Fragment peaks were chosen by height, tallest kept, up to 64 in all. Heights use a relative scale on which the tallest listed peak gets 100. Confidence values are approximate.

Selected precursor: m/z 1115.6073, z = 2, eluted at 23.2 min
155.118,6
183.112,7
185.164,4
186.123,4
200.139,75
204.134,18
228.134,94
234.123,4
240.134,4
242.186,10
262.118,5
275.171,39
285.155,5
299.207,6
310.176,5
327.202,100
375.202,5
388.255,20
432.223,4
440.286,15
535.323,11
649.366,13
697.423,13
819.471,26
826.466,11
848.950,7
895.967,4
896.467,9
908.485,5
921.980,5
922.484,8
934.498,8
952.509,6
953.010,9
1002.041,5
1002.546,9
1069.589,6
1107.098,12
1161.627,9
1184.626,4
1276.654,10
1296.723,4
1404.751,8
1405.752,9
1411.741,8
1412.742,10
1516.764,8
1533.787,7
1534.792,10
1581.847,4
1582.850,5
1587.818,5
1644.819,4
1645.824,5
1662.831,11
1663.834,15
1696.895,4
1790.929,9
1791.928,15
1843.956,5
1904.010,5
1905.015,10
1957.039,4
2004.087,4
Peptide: NIVIKEEKDNLDGLNFIAGK
Estimated confidence: 0.99
Alternative assignments: none in contention
Elemental formula: C99H164N26O32; Error: -0.2 ppm; From protein: Glucose-6-phosphate isomerase (pgi, A3DBX9)
Assignments: 186.123 y2-H2O, 200.139 a2, 204.134 y2, 228.134 b2, 234.123 internal NF-CO, 242.186 internal IK, 262.118 internal NF, 275.171 y3, 285.155 internal GLN, 299.207 a3, 310.176 b3-NH3, 327.202 b3, 375.202 internal LNF, 388.255 y4, 432.223 internal GLNF, 440.286 b4, 535.323 y5, 649.366 y6, 697.423 b6, 819.471 y8, 826.466 b7, 895.967 y16²⁺, 896.467 y16²⁺+i, 921.980 b16²⁺, 922.484 b16²⁺+i, 934.498 y9, 952.509 y17²⁺, 953.010 y17²⁺+i, 1002.041 y18²⁺, 1002.546 y18²⁺+i, 1069.589 b9, 1107.098 precursor-NH3²⁺, 1161.627 y11, 1276.654 y12, 1296.723 b11, 1404.751 y13, 1405.752 y13+i, 1411.741 b12, 1412.742 b12+i, 1516.764 y14-NH3, 1533.787 y14, 1534.792 y14+i, 1581.847 b14, 1582.850 b14+i, 1644.819 y15-H2O, 1645.824 y15-H2O+i, 1662.831 y15, 1663.834 y15+i, 1790.929 y16, 1791.928 y16+i, 1904.010 y17, 1905.015 y17+i

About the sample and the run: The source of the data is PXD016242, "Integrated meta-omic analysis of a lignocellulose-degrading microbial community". The sample: organism: SEM1b microbial consortium (Ruminiclostridium thermocellum, Coprothermobacter proteolyticus, Methanothermobacter thermautotrophicus and others); material: cells from culture; medium: spruce cellulose medium; time: 18 h. Protein digestion was performed with trypsin. Setup: Q Exactive, HCD.